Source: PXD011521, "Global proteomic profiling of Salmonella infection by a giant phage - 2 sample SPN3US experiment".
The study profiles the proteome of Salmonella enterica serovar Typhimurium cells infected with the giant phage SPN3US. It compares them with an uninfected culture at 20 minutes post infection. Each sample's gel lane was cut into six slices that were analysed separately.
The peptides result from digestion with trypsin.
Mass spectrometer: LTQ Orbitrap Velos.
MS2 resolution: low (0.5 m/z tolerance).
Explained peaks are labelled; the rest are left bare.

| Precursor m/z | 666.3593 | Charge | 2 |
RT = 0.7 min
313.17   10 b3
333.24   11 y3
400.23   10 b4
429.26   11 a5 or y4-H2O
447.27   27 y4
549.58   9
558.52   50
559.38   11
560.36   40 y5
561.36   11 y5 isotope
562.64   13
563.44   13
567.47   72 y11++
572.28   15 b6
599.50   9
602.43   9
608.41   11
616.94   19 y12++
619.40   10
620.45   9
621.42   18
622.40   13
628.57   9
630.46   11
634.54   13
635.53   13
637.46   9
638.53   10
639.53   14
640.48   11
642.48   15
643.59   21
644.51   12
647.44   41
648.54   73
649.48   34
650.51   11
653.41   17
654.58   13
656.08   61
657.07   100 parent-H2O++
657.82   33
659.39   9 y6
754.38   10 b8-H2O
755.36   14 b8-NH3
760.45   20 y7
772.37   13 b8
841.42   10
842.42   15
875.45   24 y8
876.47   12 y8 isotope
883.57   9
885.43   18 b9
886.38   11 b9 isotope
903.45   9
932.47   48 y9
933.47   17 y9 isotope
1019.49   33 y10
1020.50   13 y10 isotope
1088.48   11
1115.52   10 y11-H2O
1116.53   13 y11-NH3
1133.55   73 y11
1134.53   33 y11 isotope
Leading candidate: VVNSGDTVLNSVK
Assignment confidence: almost certain
Other contenders: n/a
Formula: C56H98N16O21
Calculated monoisotopic mass: 1330.7092 Da
Share of listed intensity explained: 52%
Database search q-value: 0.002
Measured neutral mass: 1330.704 Da
Termini: one end was not made by the enzyme
Order taken from the database: S11-K13